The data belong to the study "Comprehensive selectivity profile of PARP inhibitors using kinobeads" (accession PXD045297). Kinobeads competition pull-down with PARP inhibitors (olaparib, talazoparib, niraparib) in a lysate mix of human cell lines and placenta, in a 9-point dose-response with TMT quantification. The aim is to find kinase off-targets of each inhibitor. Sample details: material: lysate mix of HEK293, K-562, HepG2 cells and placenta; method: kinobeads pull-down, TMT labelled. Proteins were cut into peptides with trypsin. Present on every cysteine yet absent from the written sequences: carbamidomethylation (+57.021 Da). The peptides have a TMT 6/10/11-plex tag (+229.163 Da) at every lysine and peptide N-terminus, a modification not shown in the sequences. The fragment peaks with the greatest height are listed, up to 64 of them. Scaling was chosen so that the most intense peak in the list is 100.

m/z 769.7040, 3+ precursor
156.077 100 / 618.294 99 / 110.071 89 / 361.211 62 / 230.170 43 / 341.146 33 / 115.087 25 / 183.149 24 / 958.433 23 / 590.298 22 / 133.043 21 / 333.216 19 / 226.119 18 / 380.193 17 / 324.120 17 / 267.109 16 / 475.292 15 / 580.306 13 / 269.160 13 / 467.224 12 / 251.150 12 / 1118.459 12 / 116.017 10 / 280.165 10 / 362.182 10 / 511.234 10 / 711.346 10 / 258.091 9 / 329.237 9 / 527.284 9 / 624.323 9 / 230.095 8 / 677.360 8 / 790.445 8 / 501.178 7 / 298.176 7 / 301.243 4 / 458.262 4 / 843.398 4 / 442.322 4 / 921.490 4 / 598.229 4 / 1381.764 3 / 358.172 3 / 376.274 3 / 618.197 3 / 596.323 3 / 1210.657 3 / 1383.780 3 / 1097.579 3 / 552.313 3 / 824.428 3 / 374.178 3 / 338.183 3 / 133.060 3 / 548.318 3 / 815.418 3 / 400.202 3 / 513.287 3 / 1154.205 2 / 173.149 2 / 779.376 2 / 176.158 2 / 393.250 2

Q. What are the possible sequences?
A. {"MPCPQDCPISLHELMIH": 0.99}

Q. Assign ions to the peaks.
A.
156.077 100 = y_1 / 618.294 99 = b_3 / 110.071 89 = Imm-H / 361.211 62 = b_1 / 230.170 43 = whole tag / 341.146 33 = internal PQD / 115.087 25 = ? / 183.149 24 = ? / 958.433 23 = b_6 / 590.298 22 = a_3 / 133.043 21 = Imm-C(cam) / 333.216 19 = a_1 / 226.119 18 = internal PQ / 380.193 17 = internal LHE / 324.120 17 = ? / 267.109 16 = internal HE / 475.292 15 = ? / 580.306 13 = ? / 269.160 13 = y_2 / 467.224 12 = internal SLHE / 251.150 12 = y_2-H2O / 1118.459 12 = b_7 / 116.017 10 = ? / 280.165 10 = internal PIS-H2O / 362.182 10 = internal LHE-H2O / 511.234 10 = internal HELM / 711.346 10 = ? / 258.091 9 = internal PC / 329.237 9 = ? / 527.284 9 = ? / 624.323 9 = y_5-H2O / 230.095 8 = internal PC-CO / 677.360 8 = internal PISLHE / 790.445 8 = ? / 501.178 7 = internal CPQD / 298.176 7 = internal PIS / 301.243 4 = ? / 458.262 4 = b_2 / 843.398 4 = b_5 / 442.322 4 = ? / 921.490 4 = ? / 598.229 4 = internal PCPQD / 1381.764 3 = ? / 358.172 3 = ? / 376.274 3 = ? / 618.197 3 = ? / 596.323 3 = ? / 1210.657 3 = ? / 1383.780 3 = ? / 1097.579 3 = ? / 552.313 3 = ? / 824.428 3 = ? / 374.178 3 = ? / 338.183 3 = internal SLH / 133.060 3 = ? / 548.318 3 = internal PISLH / 815.418 3 = ? / 400.202 3 = y_3 / 513.287 3 = y_4 / 1154.205 2 = ? / 173.149 2 = ? / 779.376 2 = ? / 176.158 2 = ? / 393.250 2 = ?

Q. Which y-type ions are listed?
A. y1, y2, y3 and y4.

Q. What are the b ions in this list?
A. b1, b2, b3, b5, b6 and b7.